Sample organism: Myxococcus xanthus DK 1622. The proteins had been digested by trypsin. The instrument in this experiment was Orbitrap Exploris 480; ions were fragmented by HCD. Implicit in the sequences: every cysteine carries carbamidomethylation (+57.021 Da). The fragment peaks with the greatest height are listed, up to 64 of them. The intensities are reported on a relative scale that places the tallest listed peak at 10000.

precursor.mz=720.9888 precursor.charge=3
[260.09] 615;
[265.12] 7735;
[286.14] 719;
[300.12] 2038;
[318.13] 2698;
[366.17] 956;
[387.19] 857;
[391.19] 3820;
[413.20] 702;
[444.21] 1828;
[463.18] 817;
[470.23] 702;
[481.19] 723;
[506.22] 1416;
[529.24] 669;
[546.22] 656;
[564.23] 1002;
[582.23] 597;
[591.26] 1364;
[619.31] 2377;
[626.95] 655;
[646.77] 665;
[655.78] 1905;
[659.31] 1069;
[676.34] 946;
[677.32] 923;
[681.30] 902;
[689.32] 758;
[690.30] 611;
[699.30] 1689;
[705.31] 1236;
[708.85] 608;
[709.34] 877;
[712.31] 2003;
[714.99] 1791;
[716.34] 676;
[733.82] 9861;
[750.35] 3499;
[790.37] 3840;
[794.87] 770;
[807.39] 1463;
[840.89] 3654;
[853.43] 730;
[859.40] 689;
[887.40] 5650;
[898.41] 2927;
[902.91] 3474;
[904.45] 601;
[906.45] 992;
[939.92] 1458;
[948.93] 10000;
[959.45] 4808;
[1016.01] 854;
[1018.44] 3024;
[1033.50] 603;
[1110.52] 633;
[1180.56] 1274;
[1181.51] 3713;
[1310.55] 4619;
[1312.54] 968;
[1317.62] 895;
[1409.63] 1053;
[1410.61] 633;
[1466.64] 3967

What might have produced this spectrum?
* TYTDTIGVEYMHMLDSER [0.99]

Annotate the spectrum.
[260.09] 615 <n/a>;
[265.12] 7735 <b2>;
[286.14] 719 <GVE internal>;
[300.12] 2038 <TDT-H2O internal>;
[318.13] 2698 <TDT internal>;
[366.17] 956 <b3>;
[387.19] 857 <DTIG internal>;
[391.19] 3820 <y3>;
[413.20] 702 <n/a>;
[444.21] 1828 <y7++>;
[463.18] 817 <b4-H2O>;
[470.23] 702 <n/a>;
[481.19] 723 <b4>;
[506.22] 1416 <y4>;
[529.24] 669 <n/a>;
[546.22] 656 <n/a>;
[564.23] 1002 <b5-H2O>;
[582.23] 597 <n/a>;
[591.26] 1364 <y9++>;
[619.31] 2377 <y5>;
[626.95] 655 <n/a>;
[646.77] 665 <y10-H2O++>;
[655.78] 1905 <y10++>;
[659.31] 1069 <n/a>;
[676.34] 946 <n/a>;
[677.32] 923 <b6-H2O>;
[681.30] 902 <n/a>;
[689.32] 758 <n/a>;
[690.30] 611 <n/a>;
[699.30] 1689 <n/a>;
[705.31] 1236 <y11++>;
[708.85] 608 <n/a>;
[709.34] 877 <n/a>;
[712.31] 2003 <n/a>;
[714.99] 1791 <prec-H2O+++>;
[716.34] 676 <n/a>;
[733.82] 9861 <y12++>;
[750.35] 3499 <y6>;
[790.37] 3840 <y13++>;
[794.87] 770 <n/a>;
[807.39] 1463 <n/a>;
[840.89] 3654 <y14++>;
[853.43] 730 <n/a>;
[859.40] 689 <n/a>;
[887.40] 5650 <y7>;
[898.41] 2927 <y15++>;
[902.91] 3474 <n/a>;
[904.45] 601 <n/a>;
[906.45] 992 <n/a>;
[939.92] 1458 <y16-H2O++>;
[948.93] 10000 <y16++>;
[959.45] 4808 <n/a>;
[1016.01] 854 <n/a>;
[1018.44] 3024 <y8>;
[1033.50] 603 <n/a>;
[1110.52] 633 <n/a>;
[1180.56] 1274 <n/a>;
[1181.51] 3713 <y9>;
[1310.55] 4619 <y10>;
[1312.54] 968 <n/a>;
[1317.62] 895 <n/a>;
[1409.63] 1053 <y11>;
[1410.61] 633 <n/a>;
[1466.64] 3967 <y12>
Probable second peptide in the scan: GSDAGM(+15.99)VMAELMGR (2+), giving b3 260.09, y7 807.39, y8 906.45, y10 1110.52